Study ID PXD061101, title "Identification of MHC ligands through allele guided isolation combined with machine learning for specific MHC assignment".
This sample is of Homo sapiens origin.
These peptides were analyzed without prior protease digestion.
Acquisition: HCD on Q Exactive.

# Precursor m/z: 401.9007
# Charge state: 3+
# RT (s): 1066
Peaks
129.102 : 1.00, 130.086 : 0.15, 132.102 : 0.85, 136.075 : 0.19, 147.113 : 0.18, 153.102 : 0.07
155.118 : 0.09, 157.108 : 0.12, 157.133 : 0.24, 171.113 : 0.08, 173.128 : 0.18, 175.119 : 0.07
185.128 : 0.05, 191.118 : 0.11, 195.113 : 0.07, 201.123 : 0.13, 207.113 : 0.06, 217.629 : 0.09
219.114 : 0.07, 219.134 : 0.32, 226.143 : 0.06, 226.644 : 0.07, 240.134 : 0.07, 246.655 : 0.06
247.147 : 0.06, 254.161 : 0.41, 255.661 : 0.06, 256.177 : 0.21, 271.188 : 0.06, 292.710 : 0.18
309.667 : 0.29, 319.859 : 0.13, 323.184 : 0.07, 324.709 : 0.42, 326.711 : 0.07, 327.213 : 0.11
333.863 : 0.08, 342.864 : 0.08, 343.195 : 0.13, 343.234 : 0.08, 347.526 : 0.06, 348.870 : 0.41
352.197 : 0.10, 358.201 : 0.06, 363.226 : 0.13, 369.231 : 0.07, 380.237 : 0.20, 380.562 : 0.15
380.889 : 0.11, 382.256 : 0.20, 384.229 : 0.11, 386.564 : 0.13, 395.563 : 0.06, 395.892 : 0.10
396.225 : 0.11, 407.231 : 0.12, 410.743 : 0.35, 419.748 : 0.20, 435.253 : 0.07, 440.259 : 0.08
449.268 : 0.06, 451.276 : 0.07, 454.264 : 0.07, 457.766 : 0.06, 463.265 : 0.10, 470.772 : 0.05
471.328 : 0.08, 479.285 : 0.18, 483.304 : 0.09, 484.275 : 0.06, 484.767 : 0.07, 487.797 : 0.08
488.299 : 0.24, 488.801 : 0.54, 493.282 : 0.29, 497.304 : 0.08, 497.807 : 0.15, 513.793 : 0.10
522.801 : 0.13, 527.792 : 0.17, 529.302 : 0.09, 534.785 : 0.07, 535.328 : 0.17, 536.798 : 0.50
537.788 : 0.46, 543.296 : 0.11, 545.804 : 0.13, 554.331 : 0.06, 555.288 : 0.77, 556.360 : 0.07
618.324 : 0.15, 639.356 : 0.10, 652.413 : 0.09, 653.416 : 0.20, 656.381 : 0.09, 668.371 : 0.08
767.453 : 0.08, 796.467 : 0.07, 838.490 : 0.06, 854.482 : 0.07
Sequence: RPKQEKAFSL, 99%
Modified residues: none
Precursor error: +2.6 ppm
Explained intensity: 27%
Cleavages seen: 8 of 9
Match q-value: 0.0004
Source protein: Protein LYRIC (MTDH, Q86UE4)
Residues: 481-490
Observed mass: 1202.680 Da
Order not fixed by the main ion series: R1-P2
Identified fragments: 132.102 (y1), 201.123 (y2-18), 219.134 (y2), 246.655 (b4-18^2+), 247.147 (b4-17^2+), 254.161 (b2), 255.661 (b4^2+), 382.256 (b3), 384.229 (b6^2+), 395.892 (parent-18^3+), 396.225 (parent-17^3+), 410.743 (b7-18^2+), 419.748 (b7^2+), 484.275 (b8-18^2+), 484.767 (b8-17^2+), 493.282 (b8^2+), 527.792 (b9-18^2+), 536.798 (b9^2+), 639.356 (b5), 767.453 (b6), 838.490 (b7)